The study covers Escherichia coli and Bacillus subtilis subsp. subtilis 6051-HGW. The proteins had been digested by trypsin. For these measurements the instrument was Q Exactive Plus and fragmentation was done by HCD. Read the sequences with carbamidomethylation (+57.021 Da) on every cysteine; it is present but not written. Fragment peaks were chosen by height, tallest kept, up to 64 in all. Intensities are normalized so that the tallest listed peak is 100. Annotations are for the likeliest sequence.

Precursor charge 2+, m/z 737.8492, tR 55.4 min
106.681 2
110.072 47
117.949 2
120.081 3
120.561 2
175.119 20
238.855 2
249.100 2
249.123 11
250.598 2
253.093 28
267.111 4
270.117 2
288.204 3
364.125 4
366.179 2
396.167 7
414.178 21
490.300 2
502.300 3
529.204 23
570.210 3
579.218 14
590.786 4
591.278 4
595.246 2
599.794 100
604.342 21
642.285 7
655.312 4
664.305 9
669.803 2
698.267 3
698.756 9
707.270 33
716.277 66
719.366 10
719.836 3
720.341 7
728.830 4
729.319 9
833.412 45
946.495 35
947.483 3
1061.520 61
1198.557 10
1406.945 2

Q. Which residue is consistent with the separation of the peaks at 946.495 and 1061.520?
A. It works out to 115.025, which fits aspartate (D) (residue mass 115.027).

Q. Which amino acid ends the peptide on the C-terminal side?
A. R (arginine).

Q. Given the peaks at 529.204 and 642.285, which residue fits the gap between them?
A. The spacing of 113.081 matches leucine or isoleucine (L/I), whose residue mass is 113.084.

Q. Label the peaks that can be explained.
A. 175.119 = y(1) +R, 288.204 = y(2) +I, 490.300 = y(4) +TT, 604.342 = y(5) +N, 719.366 = y(6) +D, 833.412 = y(7) +N, 946.495 = y(8) +I, 1061.520 = y(9) +D, 599.794 = y(10)^2+ +H, 414.178 = b(3) +FEH, 529.204 = b(4) +D, 642.285 = b(5) +I, 590.786 = y(10)-H2O^2+, 591.278 = y(10)-NH3^2+, 655.312 = y(11)-H2O^2+, 396.167 = b(3)-H2O, 249.123 = a(2), 249.100 = internal EH-H2O, 253.093 = internal HD, 267.111 = internal EH, 366.179 = internal HDI, 110.072 = immonium H, 120.081 = immonium F

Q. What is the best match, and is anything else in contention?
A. FEHDINDNTTIR (confidence 99%)

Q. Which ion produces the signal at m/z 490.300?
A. m/z 490.300 = y(4); the last 4 residues (TTIR), charge 1+.